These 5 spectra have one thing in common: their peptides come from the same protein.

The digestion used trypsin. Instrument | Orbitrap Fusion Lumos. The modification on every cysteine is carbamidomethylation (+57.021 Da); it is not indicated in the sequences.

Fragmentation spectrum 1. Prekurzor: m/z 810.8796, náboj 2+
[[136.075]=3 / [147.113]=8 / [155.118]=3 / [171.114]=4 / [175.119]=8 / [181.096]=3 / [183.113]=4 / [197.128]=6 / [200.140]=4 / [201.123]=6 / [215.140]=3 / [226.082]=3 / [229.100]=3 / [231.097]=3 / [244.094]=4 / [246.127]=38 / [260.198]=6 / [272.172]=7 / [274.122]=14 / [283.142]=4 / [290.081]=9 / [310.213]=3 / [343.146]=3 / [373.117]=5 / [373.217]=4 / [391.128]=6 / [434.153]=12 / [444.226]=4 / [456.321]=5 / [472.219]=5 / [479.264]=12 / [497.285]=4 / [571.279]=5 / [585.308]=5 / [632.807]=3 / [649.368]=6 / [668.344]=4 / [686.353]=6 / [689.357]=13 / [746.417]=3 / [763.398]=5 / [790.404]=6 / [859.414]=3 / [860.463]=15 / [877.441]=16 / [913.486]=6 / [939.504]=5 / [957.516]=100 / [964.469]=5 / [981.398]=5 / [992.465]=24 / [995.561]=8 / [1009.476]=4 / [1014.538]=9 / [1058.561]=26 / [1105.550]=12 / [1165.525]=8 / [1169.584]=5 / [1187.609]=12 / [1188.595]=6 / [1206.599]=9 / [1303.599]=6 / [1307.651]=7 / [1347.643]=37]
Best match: CLCETPPNYLTPR
ID confidence: 0.99
Fragment ions:
| m/z | ion |
|---|---|
| 136.075 | immonium Y |
| 175.119 | y1 |
| 197.128 | int(LT-H2O) |
| 215.140 | int(LT) |
| 231.097 | int(ET) |
| 246.127 | a2 |
| 272.172 | y2 |
| 274.122 | b2 |
| 290.081 | int(CE) |
| 373.117 | int(CET-H2O) |
| 373.217 | y3 |
| 391.128 | int(CET) |
| 434.153 | b3 |
| 472.219 | int(PPNY) |
| 479.264 | y8^2 |
| 585.308 | y10-H2O^2 |
| 649.368 | y5 |
| 686.353 | int(PPNYLT) |
| 860.463 | y7 |
| 939.504 | y8-H2O |
| 957.516 | y8 |
| 1058.561 | y9 |
| 1169.584 | y10-H2O |
| 1187.609 | y10 |
| 1347.643 | y11 |

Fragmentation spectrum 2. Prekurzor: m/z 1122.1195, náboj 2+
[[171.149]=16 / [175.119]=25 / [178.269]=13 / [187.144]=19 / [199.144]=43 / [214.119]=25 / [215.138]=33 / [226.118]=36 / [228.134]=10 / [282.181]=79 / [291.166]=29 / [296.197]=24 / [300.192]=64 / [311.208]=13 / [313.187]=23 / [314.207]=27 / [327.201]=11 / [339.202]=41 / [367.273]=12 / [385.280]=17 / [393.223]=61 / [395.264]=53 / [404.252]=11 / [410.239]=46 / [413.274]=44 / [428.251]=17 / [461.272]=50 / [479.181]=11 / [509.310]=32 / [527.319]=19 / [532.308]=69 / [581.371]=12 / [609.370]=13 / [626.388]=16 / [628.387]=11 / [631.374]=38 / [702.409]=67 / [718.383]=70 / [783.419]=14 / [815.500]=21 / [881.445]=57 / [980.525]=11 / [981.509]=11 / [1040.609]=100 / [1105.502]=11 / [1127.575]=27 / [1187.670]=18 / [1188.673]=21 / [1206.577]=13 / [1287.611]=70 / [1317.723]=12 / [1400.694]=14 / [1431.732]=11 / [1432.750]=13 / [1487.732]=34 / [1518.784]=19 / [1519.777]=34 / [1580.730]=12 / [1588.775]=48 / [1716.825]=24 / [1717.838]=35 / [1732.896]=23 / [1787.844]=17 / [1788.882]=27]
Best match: VVTLVNVSDEFPQIAVAGLGSK
ID confidence: 0.99
Fragment ions:
| m/z | ion |
|---|---|
| 171.149 | a2 |
| 187.144 | int(TL-CO) |
| 199.144 | b2 |
| 214.119 | int(VN) |
| 215.138 | int(TL) |
| 226.118 | int(PQ) |
| 228.134 | int(VAG) |
| 282.181 | b3-H2O |
| 291.166 | y3 |
| 296.197 | int(VTL-H2O) |
| 300.192 | b3 |
| 313.187 | int(VNV) |
| 314.207 | int(VTL) |
| 327.201 | int(LVN) |
| 339.202 | int(PQI) |
| 385.280 | a4 |
| 395.264 | b4-H2O |
| 404.252 | y4 |
| 410.239 | int(PQIA) |
| 413.274 | b4 |
| 428.251 | int(TLVN) |
| 461.272 | y5 |
| 509.310 | int(PQIAV) |
| 532.308 | y6 |
| 609.370 | b6-NH3 |
| 626.388 | b6 |
| 631.374 | y7 |
| 702.409 | y8 |
| 815.500 | y9 |
| 1040.609 | y11 |
| 1187.670 | y12 |
| 1188.673 | y12 iso1 |
| 1431.732 | y14 |
| 1518.784 | y15 |
| 1519.777 | y15 iso1 |

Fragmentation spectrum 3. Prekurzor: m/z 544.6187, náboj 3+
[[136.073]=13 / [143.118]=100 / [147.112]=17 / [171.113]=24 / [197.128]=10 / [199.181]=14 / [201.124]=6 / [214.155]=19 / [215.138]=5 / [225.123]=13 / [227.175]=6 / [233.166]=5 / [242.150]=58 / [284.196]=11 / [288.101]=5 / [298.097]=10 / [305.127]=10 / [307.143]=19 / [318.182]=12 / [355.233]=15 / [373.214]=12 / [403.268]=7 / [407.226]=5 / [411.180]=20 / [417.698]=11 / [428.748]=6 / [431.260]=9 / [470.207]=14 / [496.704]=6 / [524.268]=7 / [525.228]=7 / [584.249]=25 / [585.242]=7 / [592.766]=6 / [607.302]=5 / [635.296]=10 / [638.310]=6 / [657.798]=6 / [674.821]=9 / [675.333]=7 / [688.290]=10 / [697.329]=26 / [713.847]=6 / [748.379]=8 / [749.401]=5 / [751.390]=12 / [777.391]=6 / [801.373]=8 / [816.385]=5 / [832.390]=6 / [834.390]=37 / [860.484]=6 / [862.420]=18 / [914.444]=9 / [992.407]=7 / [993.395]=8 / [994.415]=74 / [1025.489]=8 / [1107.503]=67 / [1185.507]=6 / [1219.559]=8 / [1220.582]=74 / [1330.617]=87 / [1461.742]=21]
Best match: GIIQLLCHLNYCK
ID confidence: 0.99
Fragment ions:
| m/z | ion |
|---|---|
| 136.073 | immonium Y |
| 143.118 | a2 |
| 147.112 | y1 |
| 171.113 | b2 |
| 199.181 | int(II-CO) |
| 214.155 | int(IQ-CO) |
| 227.175 | int(II) |
| 242.150 | int(IQ) |
| 284.196 | b3 |
| 298.097 | int(CH) |
| 307.143 | y2 |
| 355.233 | int(IIQ) |
| 411.180 | int(LCH) |
| 417.698 | y6^2 |
| 470.207 | y3 |
| 584.249 | y4 |
| 674.821 | y10^2 |
| 697.329 | y5 |
| 834.390 | y6 |
| 994.415 | y7 |
| 1107.503 | y8 |
| 1220.582 | y9 |
| 1461.742 | y11 |

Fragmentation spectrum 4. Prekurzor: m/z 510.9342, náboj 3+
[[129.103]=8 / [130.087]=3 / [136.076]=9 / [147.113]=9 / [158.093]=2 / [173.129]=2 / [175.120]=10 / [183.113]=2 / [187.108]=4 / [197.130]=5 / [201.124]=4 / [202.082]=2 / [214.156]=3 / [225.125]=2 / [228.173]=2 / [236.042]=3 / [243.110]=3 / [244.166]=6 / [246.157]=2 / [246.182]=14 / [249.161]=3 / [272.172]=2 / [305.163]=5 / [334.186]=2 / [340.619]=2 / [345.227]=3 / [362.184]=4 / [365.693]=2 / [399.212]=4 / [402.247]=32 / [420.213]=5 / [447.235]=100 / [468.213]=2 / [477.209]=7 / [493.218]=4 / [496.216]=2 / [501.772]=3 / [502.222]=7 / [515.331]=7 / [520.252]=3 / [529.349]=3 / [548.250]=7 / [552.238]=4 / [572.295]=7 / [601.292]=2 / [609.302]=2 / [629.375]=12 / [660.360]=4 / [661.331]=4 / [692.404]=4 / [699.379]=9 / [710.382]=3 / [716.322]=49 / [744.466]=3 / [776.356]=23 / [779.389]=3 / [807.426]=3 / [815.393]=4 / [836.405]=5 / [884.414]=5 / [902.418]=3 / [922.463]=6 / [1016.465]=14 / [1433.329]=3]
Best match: ERTDVDVSNLGIGR
ID confidence: 0.99
Fragment ions:
| m/z | ion |
|---|---|
| 158.093 | y1-NH3 |
| 175.120 | y1 |
| 345.227 | y3 |
| 402.247 | y4 |
| 502.222 | b4 |
| 515.331 | y5 |
| 601.292 | b5 |
| 629.375 | y6 |
| 699.379 | y7-NH3 |
| 716.322 | b6 |
| 815.393 | b7 |
| 884.414 | b8-H2O |
| 902.418 | b8 |
| 1016.465 | b9 |

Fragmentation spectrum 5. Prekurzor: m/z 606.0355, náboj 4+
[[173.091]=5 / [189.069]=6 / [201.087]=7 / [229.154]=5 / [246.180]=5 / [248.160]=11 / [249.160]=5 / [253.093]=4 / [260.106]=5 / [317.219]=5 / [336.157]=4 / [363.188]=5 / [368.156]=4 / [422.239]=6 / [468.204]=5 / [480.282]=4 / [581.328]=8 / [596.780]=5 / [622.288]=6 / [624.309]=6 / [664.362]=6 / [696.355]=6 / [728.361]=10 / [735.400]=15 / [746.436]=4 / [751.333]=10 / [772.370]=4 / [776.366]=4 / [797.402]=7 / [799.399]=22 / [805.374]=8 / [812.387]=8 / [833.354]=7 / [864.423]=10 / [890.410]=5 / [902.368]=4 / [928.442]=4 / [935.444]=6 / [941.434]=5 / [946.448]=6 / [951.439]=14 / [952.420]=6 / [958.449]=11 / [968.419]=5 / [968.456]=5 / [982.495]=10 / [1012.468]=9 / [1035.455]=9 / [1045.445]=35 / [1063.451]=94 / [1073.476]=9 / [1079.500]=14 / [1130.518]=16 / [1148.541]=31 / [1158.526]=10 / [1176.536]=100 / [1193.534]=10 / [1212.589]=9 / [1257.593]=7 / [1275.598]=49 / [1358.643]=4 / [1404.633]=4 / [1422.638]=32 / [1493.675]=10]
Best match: TEHTQNHSQIVM(ox)AEAM(ox)TYAVK
ID confidence: 0.99
Fragment ions:
| m/z | ion |
|---|---|
| 173.091 | int(AE-CO) |
| 201.087 | int(AE) |
| 229.154 | y2-NH3 |
| 246.180 | y2 |
| 317.219 | y3 |
| 336.157 | int(TYA) |
| 368.156 | b3 |
| 468.204 | b8^2 |
| 480.282 | y4 |
| 581.328 | y5 |
| 664.362 | y6-CH4SO |
| 728.361 | y6 |
| 735.400 | y7-CH4SO |
| 799.399 | y7 |
| 928.442 | y8 |
| 968.456 | y17-NH3^2 |
| 1035.455 | a9 |
| 1045.445 | b9-H2O |
| 1063.451 | b9 |
| 1148.541 | a10 |
| 1158.526 | b10-H2O |
| 1176.536 | b10 |
| 1257.593 | b11-H2O |
| 1275.598 | b11 |
| 1358.643 | b12-CH4SO |
| 1404.633 | b12-H2O |
| 1422.638 | b12 |
| 1493.675 | b13 |

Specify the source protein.
Cytosol aminopeptidase (g.23098, A0A1B6G7K8, Cuerna arida).

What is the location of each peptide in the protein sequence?
VVTLVNVSDEFPQIAVAGLGSK (78-99), CLCETPPNYLTPR (192-204), TEHTQNHSQIVMAEAMTYAVK (346-366), ERTDVDVSNLGIGR (430-443), GIIQLLCHLNYCK (495-507).

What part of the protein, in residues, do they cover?
They cover 16% of the protein, 83 of its 524 residues.